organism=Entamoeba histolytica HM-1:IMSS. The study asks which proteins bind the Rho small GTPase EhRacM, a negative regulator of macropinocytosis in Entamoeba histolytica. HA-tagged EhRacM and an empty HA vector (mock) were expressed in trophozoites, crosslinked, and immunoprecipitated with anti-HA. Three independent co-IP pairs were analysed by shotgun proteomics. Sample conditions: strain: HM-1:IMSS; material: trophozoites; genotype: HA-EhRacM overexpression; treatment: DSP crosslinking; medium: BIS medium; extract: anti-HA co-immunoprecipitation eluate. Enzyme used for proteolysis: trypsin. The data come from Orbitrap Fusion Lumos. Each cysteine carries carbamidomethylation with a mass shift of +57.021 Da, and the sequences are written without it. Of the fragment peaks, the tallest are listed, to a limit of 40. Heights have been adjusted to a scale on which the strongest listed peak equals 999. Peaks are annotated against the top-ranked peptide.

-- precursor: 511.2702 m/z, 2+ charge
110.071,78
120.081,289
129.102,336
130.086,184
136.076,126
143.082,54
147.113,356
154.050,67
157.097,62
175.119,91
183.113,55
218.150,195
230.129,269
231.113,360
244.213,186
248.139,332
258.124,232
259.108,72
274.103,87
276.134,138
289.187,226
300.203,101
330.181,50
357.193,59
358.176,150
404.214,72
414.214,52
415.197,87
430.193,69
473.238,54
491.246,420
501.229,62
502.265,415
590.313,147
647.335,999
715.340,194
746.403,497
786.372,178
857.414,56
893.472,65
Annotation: y7 (647.335) | y8 (746.403) | y5 (491.246) | precursor-H2O²⁺ (502.265) | y1 (147.113) | y1-H2O (129.102) | a2 (248.139) | imm(F) (120.081) | b2-H2O (258.124) | y3 (289.187) | y2 (218.150) | b7-H2O (715.340) | y1-NH3 (130.086) | b8-H2O (786.372) | b3-NH3 (358.176) | y6 (590.313) | b2 (276.134) | internal SDA (274.103) | b4-NH3 (415.197) | b2-NH3 (259.108) | y4 (404.214) | y9 (893.472) | internal VG (157.097) | b3-H2O (357.193) | b9-H2O (857.414) | internal AA (143.082) | y5-H2O (473.238) | b4-H2O (414.214)
Best hit: QFVGVSDAAK
Confidence: very high
Other contenders: none
Theoretical neutral mass: 1020.5240 Da
Matched intensity: 80%
Cleavages seen: 9 of 9
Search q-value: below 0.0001
Source protein: 60S ribosomal protein L5, putative (EHI_006860, C4LU56)
Position in protein: 118-127
Species: Entamoeba histolytica
Neutral mass: 1020.526 Da
Stretches of unproven order: none